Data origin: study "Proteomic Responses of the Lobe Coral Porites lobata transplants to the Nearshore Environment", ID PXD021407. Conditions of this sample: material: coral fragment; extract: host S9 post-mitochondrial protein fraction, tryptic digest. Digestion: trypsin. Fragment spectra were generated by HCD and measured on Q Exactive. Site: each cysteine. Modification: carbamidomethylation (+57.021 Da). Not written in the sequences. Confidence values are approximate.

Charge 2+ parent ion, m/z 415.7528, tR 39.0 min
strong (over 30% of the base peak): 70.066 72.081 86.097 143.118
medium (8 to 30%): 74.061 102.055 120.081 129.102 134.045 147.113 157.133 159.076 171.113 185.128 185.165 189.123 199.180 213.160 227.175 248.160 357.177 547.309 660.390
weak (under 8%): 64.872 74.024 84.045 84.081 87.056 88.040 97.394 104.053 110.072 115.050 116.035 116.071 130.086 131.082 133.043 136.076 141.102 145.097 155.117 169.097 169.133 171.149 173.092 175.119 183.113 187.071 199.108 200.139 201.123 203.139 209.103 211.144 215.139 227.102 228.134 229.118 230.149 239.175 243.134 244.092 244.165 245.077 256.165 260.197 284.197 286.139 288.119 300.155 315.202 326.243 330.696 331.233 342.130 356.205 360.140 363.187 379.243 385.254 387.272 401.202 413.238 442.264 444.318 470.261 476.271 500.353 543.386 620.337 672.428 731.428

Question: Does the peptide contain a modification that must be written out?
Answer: The answer is no.

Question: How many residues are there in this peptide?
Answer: Number of residues: 8.

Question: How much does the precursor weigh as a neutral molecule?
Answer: Taking the proton mass 1.00728 off the m/z and then multiplying by 2 gives 829.491 Da.

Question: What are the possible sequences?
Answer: VAIALDTK
Posterior probability: 0.99
Other candidates: -

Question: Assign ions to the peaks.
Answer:
| m/z | ion |
|---|---|
| 72.081 | imm V |
| 74.061 | imm T |
| 84.081 | imm K-NH3 |
| 86.097 | imm L/I |
| 88.040 | imm D |
| 129.102 | y1-H2O |
| 130.086 | y1-NH3 |
| 143.118 | a2 |
| 147.113 | y1 |
| 157.133 | AI-CO internal |
| 171.113 | b2 |
| 185.128 | AI internal |
| 201.123 | LD-CO internal |
| 229.118 | LD internal |
| 230.149 | y2-H2O |
| 248.160 | y2 |
| 256.165 | AIA internal |
| 284.197 | b3 |
| 300.155 | ALD internal |
| 330.696 | y6^2 |
| 363.187 | y3 |
| 401.202 | ALDT internal |
| 413.238 | IALD internal |
| 476.271 | y4 |
| 547.309 | y5 |
| 660.390 | y6 |
| 731.428 | y7 |

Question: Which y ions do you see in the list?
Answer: y1, y2, y3, y4, y5, y6 and y7.

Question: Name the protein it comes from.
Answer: Pyruvate kinase (PLOB_00042283, A0ABN8PJ96), residues 106 to 113 (other genes whose proteins hold it: 1).

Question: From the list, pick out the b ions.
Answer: b2 and b3.

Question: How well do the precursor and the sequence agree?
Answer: The mass error is +0.2 ppm, as the calculated m/z is 415.7527.